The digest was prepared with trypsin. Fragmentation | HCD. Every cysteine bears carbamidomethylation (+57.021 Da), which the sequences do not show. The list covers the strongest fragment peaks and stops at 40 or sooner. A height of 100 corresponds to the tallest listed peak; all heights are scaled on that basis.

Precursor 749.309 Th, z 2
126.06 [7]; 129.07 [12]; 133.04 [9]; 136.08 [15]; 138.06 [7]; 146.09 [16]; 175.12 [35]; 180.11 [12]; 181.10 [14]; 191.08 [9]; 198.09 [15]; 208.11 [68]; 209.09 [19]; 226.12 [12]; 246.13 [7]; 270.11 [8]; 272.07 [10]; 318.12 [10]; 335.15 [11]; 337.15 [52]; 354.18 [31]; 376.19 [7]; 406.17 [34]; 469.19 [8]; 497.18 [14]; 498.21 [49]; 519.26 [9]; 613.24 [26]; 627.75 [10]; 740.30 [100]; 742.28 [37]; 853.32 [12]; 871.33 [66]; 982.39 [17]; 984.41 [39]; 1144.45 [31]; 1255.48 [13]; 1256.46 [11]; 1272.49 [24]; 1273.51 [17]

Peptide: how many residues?
It has 11 residues.

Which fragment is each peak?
[(175.12, "y1 +R"), (335.15, "y2 +C"), (498.21, "y3 +Y"), (613.24, "y4 +D"), (742.28, "y5 +E"), (871.33, "y6 +E"), (984.41, "y7 +L"), (1144.45, "y8 +C"), (1272.49, "y9 +Q"), (226.12, "b2 +QP"), (354.18, "b3 +Q"), (318.12, "y2-NH3"), (853.32, "y6-H2O"), (1255.48, "y9-NH3"), (627.75, "y9-H2O++"), (208.11, "b2-H2O"), (209.09, "b2-NH3"), (337.15, "b3-NH3"), (497.18, "b4-NH3"), (982.39, "b8-H2O"), (740.30, "precursor-H2O++"), (133.04, "C(cam) immonium"), (136.08, "Y immonium")]

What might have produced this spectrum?
QPQCLEEDYCR (0.99)

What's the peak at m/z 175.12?
The peak at m/z 175.12 is assigned to y1, which represents the last residue (R), charge 1+.